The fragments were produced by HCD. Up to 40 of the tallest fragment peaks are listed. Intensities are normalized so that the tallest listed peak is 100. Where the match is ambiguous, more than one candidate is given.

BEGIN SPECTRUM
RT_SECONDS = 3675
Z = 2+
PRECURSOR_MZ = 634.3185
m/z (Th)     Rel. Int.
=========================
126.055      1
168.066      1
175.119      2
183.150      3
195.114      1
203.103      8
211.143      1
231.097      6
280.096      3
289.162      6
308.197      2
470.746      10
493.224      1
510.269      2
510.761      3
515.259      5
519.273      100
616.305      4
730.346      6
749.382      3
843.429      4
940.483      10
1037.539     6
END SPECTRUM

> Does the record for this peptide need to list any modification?
No modifications to list.

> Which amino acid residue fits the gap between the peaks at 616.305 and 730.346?
The residue mass of asparagine (N) is 114.043, which matches the gap of 114.041.

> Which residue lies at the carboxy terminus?
R (arginine).

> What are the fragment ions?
[(175.119, "y1 +R"), (289.162, "y2 +N"), (515.259, "y4 +PE"), (616.305, "y5 +T"), (730.346, "y6 +N"), (843.429, "y7 +L"), (940.483, "y8 +P"), (470.746, "y8²⁺"), (1037.539, "y9 +P"), (519.273, "y9²⁺"), (231.097, "b2 +TE"), (510.269, "y9-H2O²⁺"), (510.761, "y9-NH3²⁺"), (203.103, "a2"), (183.150, "int PL-CO"), (195.114, "int PP"), (211.143, "int PL"), (308.197, "int PPL")]

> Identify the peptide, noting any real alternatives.
TEPPLNTPENR, 0.99

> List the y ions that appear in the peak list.
y1, y2, y4, y5, y6, y7, y8 and y9.

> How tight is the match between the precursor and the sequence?
A theoretical m/z of 634.3175 puts the error at +1.6 ppm.